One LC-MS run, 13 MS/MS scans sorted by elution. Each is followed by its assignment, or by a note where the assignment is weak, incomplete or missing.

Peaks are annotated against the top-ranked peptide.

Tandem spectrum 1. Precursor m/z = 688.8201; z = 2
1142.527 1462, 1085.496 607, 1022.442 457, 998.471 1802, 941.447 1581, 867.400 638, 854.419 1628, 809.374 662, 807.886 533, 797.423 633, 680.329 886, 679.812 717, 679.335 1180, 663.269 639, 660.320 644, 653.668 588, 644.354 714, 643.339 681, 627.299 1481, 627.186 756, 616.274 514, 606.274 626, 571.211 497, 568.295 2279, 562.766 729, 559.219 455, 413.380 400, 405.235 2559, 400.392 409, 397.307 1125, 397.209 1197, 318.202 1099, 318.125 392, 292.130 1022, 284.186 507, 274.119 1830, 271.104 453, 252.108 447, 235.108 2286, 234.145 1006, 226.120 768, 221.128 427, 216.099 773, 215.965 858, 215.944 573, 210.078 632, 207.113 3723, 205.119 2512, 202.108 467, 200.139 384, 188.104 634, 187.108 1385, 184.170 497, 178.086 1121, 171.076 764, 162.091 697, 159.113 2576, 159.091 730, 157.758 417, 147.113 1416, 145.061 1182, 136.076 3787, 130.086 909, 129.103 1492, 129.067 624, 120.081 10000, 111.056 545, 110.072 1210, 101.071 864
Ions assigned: immonium F 120.081 | immonium Y 136.076 | a2 207.113 | b2 235.108 | b3-H2O 274.119 | y10 998.471 | y8 854.419 | y9 941.447 | y12 1142.527 | b3 292.130 | prec-H2O++ 679.812 | y11 1085.496
What it could be:
1) FSGSGSGNSYSLTI, probability 40%

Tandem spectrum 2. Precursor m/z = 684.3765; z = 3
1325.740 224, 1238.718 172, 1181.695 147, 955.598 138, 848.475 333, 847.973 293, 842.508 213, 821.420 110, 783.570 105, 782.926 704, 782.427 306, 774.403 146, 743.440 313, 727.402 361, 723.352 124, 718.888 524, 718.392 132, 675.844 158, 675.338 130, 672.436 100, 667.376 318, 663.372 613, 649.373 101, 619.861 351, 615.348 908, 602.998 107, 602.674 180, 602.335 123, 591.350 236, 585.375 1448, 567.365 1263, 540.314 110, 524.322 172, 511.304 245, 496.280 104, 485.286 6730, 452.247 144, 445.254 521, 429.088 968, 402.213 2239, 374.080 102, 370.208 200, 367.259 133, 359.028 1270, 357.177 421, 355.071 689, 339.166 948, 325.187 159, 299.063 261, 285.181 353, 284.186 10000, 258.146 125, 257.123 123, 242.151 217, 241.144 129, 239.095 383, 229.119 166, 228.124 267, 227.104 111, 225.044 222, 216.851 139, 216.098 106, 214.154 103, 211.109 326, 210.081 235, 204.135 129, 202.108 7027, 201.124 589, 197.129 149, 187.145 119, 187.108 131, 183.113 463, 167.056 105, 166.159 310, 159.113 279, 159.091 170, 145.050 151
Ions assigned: no assignments
What it could be: unassigned

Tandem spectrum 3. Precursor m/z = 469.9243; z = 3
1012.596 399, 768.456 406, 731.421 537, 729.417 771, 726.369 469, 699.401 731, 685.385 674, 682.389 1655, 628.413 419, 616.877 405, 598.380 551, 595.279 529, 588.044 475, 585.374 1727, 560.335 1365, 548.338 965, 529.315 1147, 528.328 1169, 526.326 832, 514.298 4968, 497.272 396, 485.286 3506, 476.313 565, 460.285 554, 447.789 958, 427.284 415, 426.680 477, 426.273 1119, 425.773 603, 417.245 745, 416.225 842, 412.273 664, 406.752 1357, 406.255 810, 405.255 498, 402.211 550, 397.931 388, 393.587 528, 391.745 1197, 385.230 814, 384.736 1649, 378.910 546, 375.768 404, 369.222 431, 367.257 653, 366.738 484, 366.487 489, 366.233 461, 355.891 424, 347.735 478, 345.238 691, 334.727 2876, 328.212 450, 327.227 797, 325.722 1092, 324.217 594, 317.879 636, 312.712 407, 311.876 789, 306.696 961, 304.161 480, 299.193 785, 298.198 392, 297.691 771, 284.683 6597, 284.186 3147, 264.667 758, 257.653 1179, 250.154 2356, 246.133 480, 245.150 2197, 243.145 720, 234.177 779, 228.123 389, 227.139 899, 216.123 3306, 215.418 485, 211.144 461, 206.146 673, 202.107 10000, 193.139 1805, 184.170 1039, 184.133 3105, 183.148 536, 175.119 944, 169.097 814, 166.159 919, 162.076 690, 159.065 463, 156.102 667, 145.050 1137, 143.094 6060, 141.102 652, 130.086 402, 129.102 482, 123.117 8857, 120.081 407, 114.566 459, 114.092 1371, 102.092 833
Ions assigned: y4 514.298 | y6 682.389 | a1 114.092 | y4++ 257.653 | y1 175.119 | y3 417.245 | b5-H2O 595.279 | y2 304.161 | y4-NH3 497.272
What it could be:
1) (ac)-VNNKDLPAPIER, probability 35%

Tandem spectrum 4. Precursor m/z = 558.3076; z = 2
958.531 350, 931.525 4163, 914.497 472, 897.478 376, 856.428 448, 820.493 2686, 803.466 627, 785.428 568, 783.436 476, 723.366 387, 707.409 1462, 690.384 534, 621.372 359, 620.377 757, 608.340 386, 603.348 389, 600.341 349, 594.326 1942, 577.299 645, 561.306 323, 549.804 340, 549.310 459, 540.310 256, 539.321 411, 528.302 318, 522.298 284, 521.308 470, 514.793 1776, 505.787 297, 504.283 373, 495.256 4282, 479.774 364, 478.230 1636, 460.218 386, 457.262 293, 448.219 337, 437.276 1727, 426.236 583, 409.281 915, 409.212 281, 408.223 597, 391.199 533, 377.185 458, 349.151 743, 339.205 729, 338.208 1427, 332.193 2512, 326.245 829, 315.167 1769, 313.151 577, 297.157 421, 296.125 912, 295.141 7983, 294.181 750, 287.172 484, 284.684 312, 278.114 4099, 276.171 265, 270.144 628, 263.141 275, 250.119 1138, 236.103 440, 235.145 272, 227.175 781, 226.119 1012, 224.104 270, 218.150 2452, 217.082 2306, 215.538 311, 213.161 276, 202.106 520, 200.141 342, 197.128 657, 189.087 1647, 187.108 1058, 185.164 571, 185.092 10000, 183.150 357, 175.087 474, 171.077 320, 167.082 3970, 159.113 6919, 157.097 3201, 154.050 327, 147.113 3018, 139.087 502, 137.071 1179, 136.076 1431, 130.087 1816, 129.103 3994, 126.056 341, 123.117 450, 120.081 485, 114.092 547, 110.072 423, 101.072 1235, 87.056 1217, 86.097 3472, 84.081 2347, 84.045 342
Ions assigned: b2 185.092 | y4 495.256 | y8 931.525 | b3-H2O 278.114 | y1-H2O 129.103 | b2-H2O 167.082 | immonium L/I 86.097 | a2 157.097 | y1 147.113 | y7 820.493 | y3 332.193 | y2 218.150 | immonium K-NH3 84.081 | y5 594.326 | y1-NH3 130.087 | y9++ 514.793 | y3-NH3 315.167 | int(Q(-nh3)LLV) 437.276 | y4-NH3 478.230 | y6 707.409 | immonium Y 136.076 | int(Q(-nh3)LL) 338.208 | immonium N 87.056 | b3 296.125 | int(LLV) 326.245 | int(LL) 227.175 | int(YNA) 349.151 | y5-NH3 577.299 | y7-NH3 803.466 | int(LV-CO) 185.164 | y6-NH3 690.384 | b4-H2O 391.199 | y8-NH3 914.497 | int(VYN) 377.185 | b6-H2O 603.348 | b5-H2O 504.283 | y2-H2O 200.141 | int(VYNA) 448.219 | b5 522.298 | b4 409.212 | int(LV) 213.161 | int(VY) 263.141 | int(VY-CO) 235.145
What it could be:
1) SPQ(-nh3)LLVYNAK, probability 70%

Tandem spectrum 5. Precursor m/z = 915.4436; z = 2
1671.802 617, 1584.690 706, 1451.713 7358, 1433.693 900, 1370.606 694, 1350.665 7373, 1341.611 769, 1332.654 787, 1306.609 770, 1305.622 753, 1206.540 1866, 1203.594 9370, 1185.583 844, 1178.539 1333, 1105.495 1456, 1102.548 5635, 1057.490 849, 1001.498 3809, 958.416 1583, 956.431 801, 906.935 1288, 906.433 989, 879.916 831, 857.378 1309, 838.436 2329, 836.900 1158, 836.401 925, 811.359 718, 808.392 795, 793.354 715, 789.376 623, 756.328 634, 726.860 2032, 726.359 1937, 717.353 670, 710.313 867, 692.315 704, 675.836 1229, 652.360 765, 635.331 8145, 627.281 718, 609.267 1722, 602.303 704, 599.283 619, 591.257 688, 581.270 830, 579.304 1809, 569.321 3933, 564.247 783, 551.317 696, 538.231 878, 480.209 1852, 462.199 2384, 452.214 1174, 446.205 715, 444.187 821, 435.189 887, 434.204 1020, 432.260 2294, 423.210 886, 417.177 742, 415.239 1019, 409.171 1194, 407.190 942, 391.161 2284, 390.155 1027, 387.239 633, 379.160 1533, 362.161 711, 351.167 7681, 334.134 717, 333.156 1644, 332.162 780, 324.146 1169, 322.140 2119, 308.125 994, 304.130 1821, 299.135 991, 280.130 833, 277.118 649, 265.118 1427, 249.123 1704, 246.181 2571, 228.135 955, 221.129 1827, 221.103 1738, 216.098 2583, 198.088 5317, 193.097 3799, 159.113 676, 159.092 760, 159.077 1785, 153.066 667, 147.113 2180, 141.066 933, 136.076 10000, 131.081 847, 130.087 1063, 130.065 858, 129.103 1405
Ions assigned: immonium Y 136.076 | y9 1203.594 | a4 351.167 | y10 1350.665 | y11 1451.713 | y8 1102.548 | b3-H2O 198.088 | y4 569.321 | b3 216.098 | y2 246.181 | b5-H2O 462.199 | y3 432.260 | y1 147.113 | int(GYT) 322.140 | y11++ 13C 726.860 | y11++ 726.359 | b5 480.209 | int(TF-CO) 221.129 | int(GYT-H2O) 304.130 | b2 159.077 | b6-H2O 609.267 | int(TF) 249.123 | b4 379.160 | int(YT) 265.118 | y1-H2O 129.103 | prec-NH3++ 906.935 | y10++ 675.836 | int(SGYT) 409.171 | a5 452.214 | int(HW) 324.146 | y13++ 13C 836.900 | y1-NH3 130.087 | y3-NH3 415.239 | int(SGY) 308.125 | prec-H2O++ 906.433 | b2-H2O 141.066 | y13++ 836.401 | y11-H2O 1433.693 | int(HWV) 423.210 | b7-H2O 710.313 | a2 131.081 | y9-H2O 1185.583 | y14++ 879.916 | y10-H2O 1332.654 | immonium W 159.092 | b6 627.281 | b13 1584.690 | y9++ 602.303 | y11-H2O++ 717.353 | a6 599.283 | y13 1671.802
What it could be:
1) ASGYTFTD(-h2o)HWIHWVK, probability 85%
Matched intensity: 65%; Bond coverage: 11 of 14; Residues the ladder does not order: D8-I11

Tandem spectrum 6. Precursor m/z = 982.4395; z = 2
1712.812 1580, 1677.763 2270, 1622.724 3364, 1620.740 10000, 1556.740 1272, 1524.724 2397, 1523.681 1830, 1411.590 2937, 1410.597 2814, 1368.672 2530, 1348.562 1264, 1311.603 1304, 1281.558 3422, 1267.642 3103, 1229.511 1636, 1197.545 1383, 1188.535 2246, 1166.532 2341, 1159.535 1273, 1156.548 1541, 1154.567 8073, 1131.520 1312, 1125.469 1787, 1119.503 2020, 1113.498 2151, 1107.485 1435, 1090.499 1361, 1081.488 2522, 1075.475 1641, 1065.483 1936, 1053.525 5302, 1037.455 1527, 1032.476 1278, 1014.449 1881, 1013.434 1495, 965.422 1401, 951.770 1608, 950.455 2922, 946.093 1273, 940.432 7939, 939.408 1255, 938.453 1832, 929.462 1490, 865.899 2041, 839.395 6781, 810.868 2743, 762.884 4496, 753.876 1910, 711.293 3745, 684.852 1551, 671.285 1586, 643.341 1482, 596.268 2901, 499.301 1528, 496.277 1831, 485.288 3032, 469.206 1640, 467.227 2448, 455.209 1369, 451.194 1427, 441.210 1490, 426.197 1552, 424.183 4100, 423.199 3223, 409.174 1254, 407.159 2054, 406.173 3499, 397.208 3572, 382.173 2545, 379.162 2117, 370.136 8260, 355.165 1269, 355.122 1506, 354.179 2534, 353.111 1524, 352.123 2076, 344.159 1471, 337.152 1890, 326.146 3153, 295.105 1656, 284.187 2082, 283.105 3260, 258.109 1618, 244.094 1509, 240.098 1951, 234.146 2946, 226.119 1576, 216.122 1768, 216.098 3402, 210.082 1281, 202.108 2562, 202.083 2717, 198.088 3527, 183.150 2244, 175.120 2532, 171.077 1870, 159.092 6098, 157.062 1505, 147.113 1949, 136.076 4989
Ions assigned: y14 1620.740 | immonium Y 136.076 | b4-NH3 424.183 | y3 397.208 | b2-H2O 198.088 | b2 216.098 | b4-H2O 423.199 | b3-H2O 326.146 | y2 234.146 | y12 13C 1411.590 | y8 950.455 | y12 1410.597 | y14++ 810.868 | y8-NH3++ 467.227 | y10 1166.532 | y15-H2O++ 865.899 | y1 147.113 | y9 1065.483 | y4 496.277 | y13 1523.681 | b4 441.210 | y5 643.341 | b3 344.159
What it could be:
1) NTQPIM(ox)D(-h2o)TDGSYFVYSK, probability 85%
Matched intensity: 28%; Bond coverage: 12 of 16; Residues the ladder does not order: N1-T2, M6-D7, G10-Y12

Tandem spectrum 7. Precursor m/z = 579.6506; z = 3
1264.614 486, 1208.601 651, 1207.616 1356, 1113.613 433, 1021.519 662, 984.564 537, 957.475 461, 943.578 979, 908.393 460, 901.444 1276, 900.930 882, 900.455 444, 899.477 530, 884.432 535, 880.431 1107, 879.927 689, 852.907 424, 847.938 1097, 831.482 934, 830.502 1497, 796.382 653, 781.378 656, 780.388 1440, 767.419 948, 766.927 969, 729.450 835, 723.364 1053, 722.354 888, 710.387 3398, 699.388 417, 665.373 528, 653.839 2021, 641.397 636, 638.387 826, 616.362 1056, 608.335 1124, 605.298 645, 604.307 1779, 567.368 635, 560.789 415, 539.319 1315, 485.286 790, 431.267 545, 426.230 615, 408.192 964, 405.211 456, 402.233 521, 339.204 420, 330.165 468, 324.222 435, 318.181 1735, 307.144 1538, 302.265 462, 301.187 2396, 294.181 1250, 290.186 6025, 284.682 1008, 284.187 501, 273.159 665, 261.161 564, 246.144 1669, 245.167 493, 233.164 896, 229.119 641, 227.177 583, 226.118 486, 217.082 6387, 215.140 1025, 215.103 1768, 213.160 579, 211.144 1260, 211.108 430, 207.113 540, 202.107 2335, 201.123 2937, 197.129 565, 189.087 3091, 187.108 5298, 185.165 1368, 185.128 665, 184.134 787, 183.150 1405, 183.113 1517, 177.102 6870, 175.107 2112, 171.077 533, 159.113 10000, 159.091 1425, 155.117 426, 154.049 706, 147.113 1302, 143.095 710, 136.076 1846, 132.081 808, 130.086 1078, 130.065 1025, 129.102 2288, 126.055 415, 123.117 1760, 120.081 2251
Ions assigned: a1 177.102 | a2 290.186 | y13++ 710.387 | y1-H2O 129.102 | immonium F 120.081 | y12++ 653.839 | y11++ 604.307 | b2 318.181 | y2 307.144 | y11 1207.616 | y1 147.113 | y1-NH3 130.086 | y14++ 766.927 | y3 408.192 | y5-NH3 605.298 | b3 431.267 | b12++ 665.373 | y10++ 560.789
What it could be:
1) (cam)-FLLVSAGDRVTITC(cam)K, probability 85%
Matched intensity: 27%; Bond coverage: 8 of 14; Residues the ladder does not order: A6-I12

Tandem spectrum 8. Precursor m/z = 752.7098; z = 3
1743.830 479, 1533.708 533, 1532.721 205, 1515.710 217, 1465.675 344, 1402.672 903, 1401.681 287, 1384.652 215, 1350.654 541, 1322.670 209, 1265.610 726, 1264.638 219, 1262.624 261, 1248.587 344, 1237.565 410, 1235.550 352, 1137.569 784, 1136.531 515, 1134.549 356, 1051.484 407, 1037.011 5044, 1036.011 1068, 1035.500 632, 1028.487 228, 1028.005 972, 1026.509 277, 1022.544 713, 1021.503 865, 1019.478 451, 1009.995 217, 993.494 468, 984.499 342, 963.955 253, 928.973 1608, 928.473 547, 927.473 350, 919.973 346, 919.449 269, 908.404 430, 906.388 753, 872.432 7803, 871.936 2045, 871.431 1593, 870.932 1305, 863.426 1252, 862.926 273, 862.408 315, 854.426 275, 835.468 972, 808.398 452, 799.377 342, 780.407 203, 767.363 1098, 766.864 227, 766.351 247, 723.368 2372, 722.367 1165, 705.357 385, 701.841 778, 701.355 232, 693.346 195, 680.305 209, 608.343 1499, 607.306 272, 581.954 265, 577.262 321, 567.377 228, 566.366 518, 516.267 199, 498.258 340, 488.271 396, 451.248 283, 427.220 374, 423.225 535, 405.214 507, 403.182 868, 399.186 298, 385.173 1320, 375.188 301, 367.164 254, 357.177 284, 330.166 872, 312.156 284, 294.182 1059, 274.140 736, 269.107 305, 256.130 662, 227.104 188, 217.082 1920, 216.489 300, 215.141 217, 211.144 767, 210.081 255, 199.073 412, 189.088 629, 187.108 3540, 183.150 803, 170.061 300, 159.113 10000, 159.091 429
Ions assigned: no assignments
What it could be: no peptide assigned

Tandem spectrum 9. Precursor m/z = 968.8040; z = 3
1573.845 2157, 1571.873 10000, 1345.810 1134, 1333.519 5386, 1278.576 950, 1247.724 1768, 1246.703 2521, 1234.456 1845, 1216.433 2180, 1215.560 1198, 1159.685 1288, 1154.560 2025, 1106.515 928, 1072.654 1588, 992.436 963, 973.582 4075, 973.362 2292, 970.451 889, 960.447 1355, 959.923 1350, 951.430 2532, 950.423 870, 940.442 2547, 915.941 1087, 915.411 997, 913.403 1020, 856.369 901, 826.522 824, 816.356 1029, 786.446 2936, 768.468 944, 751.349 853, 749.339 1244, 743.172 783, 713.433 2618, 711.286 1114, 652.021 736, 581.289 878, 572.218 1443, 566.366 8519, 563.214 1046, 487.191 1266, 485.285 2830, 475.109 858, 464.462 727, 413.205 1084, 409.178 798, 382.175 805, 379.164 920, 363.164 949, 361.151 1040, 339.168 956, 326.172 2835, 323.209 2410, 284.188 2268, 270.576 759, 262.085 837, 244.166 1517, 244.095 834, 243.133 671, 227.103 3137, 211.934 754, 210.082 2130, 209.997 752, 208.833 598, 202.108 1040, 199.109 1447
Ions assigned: y14 1571.873 | y5 566.366 | b11 1333.519 | y8 973.582 | int(PE) 227.103 | y14++ 786.446 | int(VPE) 326.172 | y6 713.433 | y11 1246.703 | int(PPK) 323.209 | b8 973.362 | b10-H2O 1216.433 | b10 1234.456 | y9 1072.654 | y2 244.166 | int(PE-CO) 199.109 | y10 1159.685 | b8++ 487.191 | y12 1345.810 | int(PEVS) 413.205 | b4 475.109 | int(C(cam)T) 262.085 | y7 826.522
What it could be:
1) D(-h2o)C(cam)GC(cam)KPC(cam)IC(cam)TVPEVSSVFIFPPKPK, probability 85%
Matched intensity: 54%; Bond coverage: 13 of 24; Residues the ladder does not order: D1-C4, K5-I8, C9-T10, P12-E13, P21-K23, P24-K25

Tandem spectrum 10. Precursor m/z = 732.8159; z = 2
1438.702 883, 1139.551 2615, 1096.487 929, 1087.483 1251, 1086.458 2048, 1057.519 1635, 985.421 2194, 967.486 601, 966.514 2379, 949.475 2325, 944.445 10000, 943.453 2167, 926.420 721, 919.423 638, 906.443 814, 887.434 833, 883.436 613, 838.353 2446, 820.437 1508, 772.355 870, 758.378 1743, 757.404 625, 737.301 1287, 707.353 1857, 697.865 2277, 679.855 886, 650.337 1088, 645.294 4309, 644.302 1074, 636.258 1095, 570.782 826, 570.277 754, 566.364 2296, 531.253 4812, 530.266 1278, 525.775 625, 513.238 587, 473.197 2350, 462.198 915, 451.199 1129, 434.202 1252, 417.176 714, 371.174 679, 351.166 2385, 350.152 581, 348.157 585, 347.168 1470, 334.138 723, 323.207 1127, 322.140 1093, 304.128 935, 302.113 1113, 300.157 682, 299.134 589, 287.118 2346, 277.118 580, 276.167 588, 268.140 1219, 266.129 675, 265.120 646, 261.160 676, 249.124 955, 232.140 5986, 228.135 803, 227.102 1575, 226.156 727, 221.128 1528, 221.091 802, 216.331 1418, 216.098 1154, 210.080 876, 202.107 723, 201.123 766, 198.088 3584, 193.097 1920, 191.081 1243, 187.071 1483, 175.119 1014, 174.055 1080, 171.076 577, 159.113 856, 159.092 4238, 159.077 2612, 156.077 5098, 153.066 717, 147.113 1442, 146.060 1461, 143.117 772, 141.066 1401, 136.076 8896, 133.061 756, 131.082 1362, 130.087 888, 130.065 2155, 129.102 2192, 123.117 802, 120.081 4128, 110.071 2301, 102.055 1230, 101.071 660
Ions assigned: immonium Y 136.076 | y1 156.077 | immonium W 159.092 | immonium F 120.081 | b3-H2O 198.088 | b2 159.077 | y6 838.353 | y3 473.197 | y2 287.118 | immonium H 110.071 | y7 985.421 | y8 1086.458 | b2-H2O 141.066 | a2 131.082 | y5 737.301 | b3 216.098 | int(TYW) 451.199 | y4 636.258 | int(GYT) 322.140 | int(GYT-H2O) 304.128 | b5-H2O 462.198
What it could be:
1) ASGYTFTTYWMH, probability 99%
Matched intensity: 32%; Bond coverage: 10 of 11; Residues the ladder does not order: A1-S2

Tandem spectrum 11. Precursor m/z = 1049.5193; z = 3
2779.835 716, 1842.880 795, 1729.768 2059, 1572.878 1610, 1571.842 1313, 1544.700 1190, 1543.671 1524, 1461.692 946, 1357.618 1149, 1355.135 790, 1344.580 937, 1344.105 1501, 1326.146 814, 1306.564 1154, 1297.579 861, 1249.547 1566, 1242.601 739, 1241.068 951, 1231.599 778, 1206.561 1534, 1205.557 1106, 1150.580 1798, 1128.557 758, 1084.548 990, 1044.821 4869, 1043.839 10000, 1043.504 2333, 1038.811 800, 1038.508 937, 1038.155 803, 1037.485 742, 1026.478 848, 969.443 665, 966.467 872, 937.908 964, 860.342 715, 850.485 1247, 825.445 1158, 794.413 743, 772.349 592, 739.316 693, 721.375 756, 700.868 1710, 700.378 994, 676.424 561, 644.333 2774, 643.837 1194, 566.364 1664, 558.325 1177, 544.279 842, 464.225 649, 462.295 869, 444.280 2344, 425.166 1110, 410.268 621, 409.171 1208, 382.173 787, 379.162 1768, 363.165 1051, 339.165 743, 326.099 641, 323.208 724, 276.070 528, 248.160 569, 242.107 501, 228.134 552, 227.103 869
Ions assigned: prec-NH3+++ 1043.839 | b12-NH3++ 644.333 | y4 444.280 | prec-H2O+++ 1043.504 | y13 1729.768 | b11-NH3 1150.580 | b13-NH3++ 700.868 | b12-H2O++ 643.837 | y5 558.325 | y11 1357.618 | b13-H2O++ 700.378 | b9-NH3 966.467 | y14 1842.880 | y19-NH3++ 1231.599 | y6 721.375 | y10 1242.601 | y12++ 772.349
What it could be:
1) QPSGKGLEWLAHIWWDDDKYYNP(ox)ALK, probability 40%

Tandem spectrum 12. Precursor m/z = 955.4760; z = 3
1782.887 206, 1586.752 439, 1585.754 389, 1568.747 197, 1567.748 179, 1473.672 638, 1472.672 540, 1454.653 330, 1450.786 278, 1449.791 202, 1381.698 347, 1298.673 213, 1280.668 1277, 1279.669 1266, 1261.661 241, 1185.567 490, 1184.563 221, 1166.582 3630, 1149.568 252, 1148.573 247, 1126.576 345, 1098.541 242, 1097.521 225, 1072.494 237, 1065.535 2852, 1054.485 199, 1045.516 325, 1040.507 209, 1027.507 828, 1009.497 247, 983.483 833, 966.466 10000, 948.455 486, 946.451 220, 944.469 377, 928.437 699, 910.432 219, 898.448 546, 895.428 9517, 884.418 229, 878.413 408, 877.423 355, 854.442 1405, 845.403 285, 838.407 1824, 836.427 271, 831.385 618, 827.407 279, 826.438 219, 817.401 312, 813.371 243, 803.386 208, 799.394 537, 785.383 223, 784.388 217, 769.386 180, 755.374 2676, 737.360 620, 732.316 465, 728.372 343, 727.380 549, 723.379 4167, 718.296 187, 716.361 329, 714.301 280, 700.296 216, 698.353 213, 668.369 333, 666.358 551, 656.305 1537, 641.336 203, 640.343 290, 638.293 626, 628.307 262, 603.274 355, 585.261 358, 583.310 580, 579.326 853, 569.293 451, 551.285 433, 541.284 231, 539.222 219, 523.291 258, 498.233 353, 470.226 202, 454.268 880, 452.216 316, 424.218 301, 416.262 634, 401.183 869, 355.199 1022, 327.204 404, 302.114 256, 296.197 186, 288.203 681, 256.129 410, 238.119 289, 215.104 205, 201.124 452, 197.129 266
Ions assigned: no assignments
What it could be: none found

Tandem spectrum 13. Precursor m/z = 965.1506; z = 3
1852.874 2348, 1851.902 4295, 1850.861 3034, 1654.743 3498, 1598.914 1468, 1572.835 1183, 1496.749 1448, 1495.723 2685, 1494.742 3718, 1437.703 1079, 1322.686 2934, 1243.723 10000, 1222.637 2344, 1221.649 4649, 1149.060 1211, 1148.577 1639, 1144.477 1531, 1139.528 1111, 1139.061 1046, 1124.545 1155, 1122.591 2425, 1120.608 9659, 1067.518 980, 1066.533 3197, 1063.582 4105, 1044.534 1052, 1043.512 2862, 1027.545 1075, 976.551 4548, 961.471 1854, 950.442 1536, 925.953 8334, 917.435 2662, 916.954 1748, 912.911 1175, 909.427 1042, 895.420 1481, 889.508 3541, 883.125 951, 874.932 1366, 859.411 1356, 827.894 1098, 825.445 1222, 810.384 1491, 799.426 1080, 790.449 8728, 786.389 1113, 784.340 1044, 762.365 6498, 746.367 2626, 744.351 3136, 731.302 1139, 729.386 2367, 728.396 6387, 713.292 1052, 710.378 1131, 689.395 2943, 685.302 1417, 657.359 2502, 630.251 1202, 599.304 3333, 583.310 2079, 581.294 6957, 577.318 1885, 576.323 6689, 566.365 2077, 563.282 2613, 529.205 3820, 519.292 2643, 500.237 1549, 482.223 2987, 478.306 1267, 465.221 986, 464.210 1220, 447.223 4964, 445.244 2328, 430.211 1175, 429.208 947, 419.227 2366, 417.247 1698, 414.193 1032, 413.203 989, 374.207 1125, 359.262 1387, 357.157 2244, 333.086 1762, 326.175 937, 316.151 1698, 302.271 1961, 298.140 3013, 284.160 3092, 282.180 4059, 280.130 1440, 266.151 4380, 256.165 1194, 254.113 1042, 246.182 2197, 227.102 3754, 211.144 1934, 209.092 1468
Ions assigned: y11 1120.608 | y7 790.449 | y18++ 925.953 | b6-H2O 581.294 | y5 576.323 | b7 762.365 | int(PSVY) 447.223 | y12 1221.649 | y9 976.551 | int(PSV-H2O) 266.151 | y10 1063.582 | int(PLA) 282.180 | int(PVC(cam)GD) 529.205 | b2-H2O 227.102 | y15 1494.742 | y8 889.508 | b6 599.304 | y21++ 1066.533 | b7-H2O 744.351 | int(PSV) 284.160 | b3-H2O 298.140 | b5-H2O 482.223 | y6 689.395 | y13 1322.686 | y18-NH3++ 917.435 | y4 519.292 | int(PSVYPL) 657.359 | b11-H2O 1122.591 | int(YPLA) 445.244 | int(PVC(cam)) 357.157 | y2 246.182 | int(PL) 211.144 | y19++ 961.471 | int(C(cam)GD) 333.086 | y18-H2O++ 916.954 | b3 316.151 | b5 500.237 | y3 359.262 | b8 859.411 | int(PLAPV) 478.306 | int(PVC(cam)GDT) 630.251 | int(GC(cam)LV) 430.211 | int(YPL) 374.207 | y16++ 827.894 | y14 1437.703 | y22-H2O++ 1139.061 | b4 413.203
What it could be:
1) (ac)-TTAPSVYPLAPVC(cam)GDTTGSSVTLGC(cam)LVK, probability 85%
Matched intensity: 60%; Bond coverage: 23 of 27; Residues the ladder does not order: T1-A3, P11-V12, V27-K28

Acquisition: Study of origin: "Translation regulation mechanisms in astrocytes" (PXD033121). Sample from Mus musculus. Astrocyte polyribosome-associated proteins were identified by translating ribosome affinity purification (anti-GFP pull-down) from brains of BacTRAP mice expressing eGFP-tagged ribosomal protein L10a in astrocytes (Aldh1l1 promoter). Wild-type mouse brains processed the same way serve as negative controls; five biological replicates per genotype. enzyme=trypsin. The measurements used Q Exactive HF as the mass spectrometer and HCD for fragmentation.